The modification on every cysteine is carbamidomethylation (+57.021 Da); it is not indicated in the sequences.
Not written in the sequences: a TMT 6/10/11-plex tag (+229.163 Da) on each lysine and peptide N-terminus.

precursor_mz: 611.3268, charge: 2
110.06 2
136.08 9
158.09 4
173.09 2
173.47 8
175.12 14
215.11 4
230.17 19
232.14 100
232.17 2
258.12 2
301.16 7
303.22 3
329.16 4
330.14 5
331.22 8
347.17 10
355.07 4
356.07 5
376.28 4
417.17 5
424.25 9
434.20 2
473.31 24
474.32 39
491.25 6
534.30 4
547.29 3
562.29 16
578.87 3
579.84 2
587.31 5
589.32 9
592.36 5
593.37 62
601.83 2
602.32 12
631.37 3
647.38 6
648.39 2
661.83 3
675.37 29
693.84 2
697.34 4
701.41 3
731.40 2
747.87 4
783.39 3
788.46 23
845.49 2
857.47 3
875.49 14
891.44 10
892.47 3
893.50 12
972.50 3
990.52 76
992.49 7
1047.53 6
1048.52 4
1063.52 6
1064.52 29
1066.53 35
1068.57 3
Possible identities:
- TCAILSN(+0.98)GR [firm, 99%]
Mods: deamidation on N7 | Elemental formula: C47[13C]4H89N14[15N]O17S | Precursor mass error: +0.4 ppm | Matched intensity: 54% | Cleavages seen: 8 of 8 | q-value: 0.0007 | Source protein: Uncharacterized protein (CHLRE_02g095125v5, A0A2K3E1T9) | Location: 440-448 | Precursor neutral mass: 1220.639 Da
Peak labels:
158.09,y1-NH3
175.12,y1
215.11,y2-NH3
230.17,cleaved tag
232.14,y2
303.22,a1
329.16,y3-H2O
330.14,y3-NH3
331.22,b1
347.17,y3
417.17,y4-NH3
434.20,y4
491.25,b2
534.30,a3
547.29,y5
562.29,b3
602.32,precursor-H2O 2+
647.38,a4
675.37,b4
731.40,y7
788.46,b5
857.47,b6-H2O
875.49,b6
891.44,y8
972.50,b7-H2O
990.52,b7
1047.53,b8

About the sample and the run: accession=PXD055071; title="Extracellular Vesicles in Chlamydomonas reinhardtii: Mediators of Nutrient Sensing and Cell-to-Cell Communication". The sample was prepared from Chlamydomonas reinhardtii. Conditions of this sample: material: extracellular vesicles from culture medium. The digest was prepared with trypsin. The mass spectrometer used was Orbitrap Fusion, with HCD as the fragmentation method.